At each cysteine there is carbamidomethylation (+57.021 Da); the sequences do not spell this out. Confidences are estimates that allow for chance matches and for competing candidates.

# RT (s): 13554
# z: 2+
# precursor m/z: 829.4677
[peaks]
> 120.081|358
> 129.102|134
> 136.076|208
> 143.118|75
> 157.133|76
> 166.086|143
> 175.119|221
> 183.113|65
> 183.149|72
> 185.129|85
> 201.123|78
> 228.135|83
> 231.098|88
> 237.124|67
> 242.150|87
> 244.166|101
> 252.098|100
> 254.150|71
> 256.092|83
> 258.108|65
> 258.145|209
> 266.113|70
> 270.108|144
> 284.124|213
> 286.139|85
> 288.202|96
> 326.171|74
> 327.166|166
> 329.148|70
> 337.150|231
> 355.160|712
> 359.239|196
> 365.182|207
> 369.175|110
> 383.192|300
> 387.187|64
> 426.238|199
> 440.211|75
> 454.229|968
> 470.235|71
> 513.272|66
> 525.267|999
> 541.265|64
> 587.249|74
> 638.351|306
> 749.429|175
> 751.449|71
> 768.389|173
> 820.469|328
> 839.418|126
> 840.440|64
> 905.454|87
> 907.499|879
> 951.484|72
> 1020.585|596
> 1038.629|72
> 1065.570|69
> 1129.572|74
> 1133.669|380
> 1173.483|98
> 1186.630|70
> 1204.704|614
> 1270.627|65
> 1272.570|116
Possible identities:
  (pyro)-QATAVALLSANYLALR, probability 99%
Precursor mass error: +0.6 ppm | Intensity explained: 65% | Backbone bonds with an ion: 11 of 15 | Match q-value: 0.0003 | Residues whose order the peaks leave open: Q1-T3, N11-L13
What each peak is: 175.119 [y1]; 288.202 [y2]; 359.239 [y3]; 749.429 [y6]; 820.469 [y7]; 907.499 [y8]; 1020.585 [y9]; 1133.669 [y10]; 1204.704 [y11]; 284.124 [b3]; 355.160 [b4]; 454.229 [b5]; 525.267 [b6]; 638.351 [b7]; 266.113 [b3-18]; 337.150 [b4-18]; 327.166 [a4]; 426.238 [a5]; 157.133 [internal AL-28]; 183.113 [internal LS-18]; 185.129 [internal AL]; 201.123 [internal LS]; 242.150 [internal AVA]; 136.076 [imm. Y]

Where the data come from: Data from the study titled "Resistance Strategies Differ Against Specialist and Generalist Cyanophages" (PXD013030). Recorded for this sample: organism: Synechococcus; treatment: cyanophage infection. enzyme=trypsin. Which instrument and fragmentation? Q Exactive and HCD.